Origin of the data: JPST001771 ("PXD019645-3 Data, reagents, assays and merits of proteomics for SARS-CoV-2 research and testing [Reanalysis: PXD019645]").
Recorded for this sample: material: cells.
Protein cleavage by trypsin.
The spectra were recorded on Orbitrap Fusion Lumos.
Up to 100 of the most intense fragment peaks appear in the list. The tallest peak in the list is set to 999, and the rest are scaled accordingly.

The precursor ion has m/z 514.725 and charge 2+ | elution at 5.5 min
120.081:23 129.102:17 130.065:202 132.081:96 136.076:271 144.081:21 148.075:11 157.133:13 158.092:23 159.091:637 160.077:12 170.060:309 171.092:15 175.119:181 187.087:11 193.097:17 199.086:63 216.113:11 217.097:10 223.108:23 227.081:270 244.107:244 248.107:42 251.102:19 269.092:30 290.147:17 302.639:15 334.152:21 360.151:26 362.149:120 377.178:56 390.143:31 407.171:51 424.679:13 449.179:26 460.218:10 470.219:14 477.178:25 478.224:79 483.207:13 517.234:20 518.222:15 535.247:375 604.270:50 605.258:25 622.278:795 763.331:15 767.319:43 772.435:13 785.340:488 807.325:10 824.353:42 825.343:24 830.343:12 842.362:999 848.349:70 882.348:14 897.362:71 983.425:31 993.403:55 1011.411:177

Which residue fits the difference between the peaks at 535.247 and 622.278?
The gap is 87.031, which matches serine (S), residue mass 87.032.

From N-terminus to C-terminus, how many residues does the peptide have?
The peptide has 9 residues.

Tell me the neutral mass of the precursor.
From (m/z − 1.00728) × 2 we get 1027.435 Da.

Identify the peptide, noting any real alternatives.
1. WGYSGTSDR, 99%

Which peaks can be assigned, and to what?
y8 (842.36) | y6 (622.28) | Imm-W (159.09) | y7 (785.34) | y5 (535.25) | Imm-Y (136.08) | b2 (244.11) | y1 (175.12) | y4 (478.22) | y3 (377.18) | b3 (407.17) | y6-H2O (604.27) | y8-H2O (824.35) | y3-NH3 (360.15) | y8-NH3 (825.34) | y1-NH3 (158.09) | internal YS-CO (223.11) | y5-H2O (517.23) | internal YS (251.10) | y2 (290.15) | y5-NH3 (518.22) | y6-H2O²⁺ (302.64) | a2 (216.11) | y4-H2O (460.22)